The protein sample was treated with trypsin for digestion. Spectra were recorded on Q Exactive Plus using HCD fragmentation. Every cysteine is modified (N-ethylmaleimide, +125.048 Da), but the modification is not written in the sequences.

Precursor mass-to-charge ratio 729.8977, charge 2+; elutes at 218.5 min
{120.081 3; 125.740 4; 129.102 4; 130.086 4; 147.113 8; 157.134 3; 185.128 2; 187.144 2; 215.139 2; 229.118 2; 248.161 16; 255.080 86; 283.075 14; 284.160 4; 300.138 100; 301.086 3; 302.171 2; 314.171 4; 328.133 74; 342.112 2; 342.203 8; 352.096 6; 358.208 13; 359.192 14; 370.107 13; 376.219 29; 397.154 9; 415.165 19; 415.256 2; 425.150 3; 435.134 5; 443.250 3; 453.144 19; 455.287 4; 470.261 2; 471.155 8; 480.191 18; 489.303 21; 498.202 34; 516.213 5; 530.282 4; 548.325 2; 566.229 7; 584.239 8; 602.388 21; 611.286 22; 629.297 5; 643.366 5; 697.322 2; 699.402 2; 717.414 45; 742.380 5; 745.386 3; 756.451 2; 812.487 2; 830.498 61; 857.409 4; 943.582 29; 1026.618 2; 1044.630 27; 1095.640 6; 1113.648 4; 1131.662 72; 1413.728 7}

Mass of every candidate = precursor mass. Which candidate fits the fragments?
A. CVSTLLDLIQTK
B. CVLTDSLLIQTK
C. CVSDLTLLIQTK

(A)
Matched ions (b and y): 16 for A, 8 for B and 10 for C.

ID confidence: confident
Fragment assignments: [(147.113, "y(1)"), (248.161, "y(2)"), (376.219, "y(3)"), (489.303, "y(4)"), (602.388, "y(5)"), (717.414, "y(6)"), (830.498, "y(7)"), (943.582, "y(8)"), (1044.630, "y(9)"), (1131.662, "y(10)"), (328.133, "b(2)"), (415.165, "b(3)"), (516.213, "b(4)"), (629.297, "b(5)"), (742.380, "b(6)"), (857.409, "b(7)"), (129.102, "y(1)-18"), (130.086, "y(1)-17"), (358.208, "y(3)-18"), (359.192, "y(3)-17"), (699.402, "y(6)-18"), (812.487, "y(7)-18"), (1026.618, "y(9)-18"), (1113.648, "y(10)-18"), (397.154, "b(3)-18"), (498.202, "b(4)-18"), (611.286, "b(5)-18"), (300.138, "a(2)"), (187.144, "int. TL-28"), (215.139, "int. TL"), (229.118, "int. LD"), (284.160, "int. STL-18"), (302.171, "int. STL"), (342.203, "int. LLD"), (415.256, "int. STLL"), (443.250, "int. TLLD"), (455.287, "int. LLDL"), (470.261, "int. DLIQ")]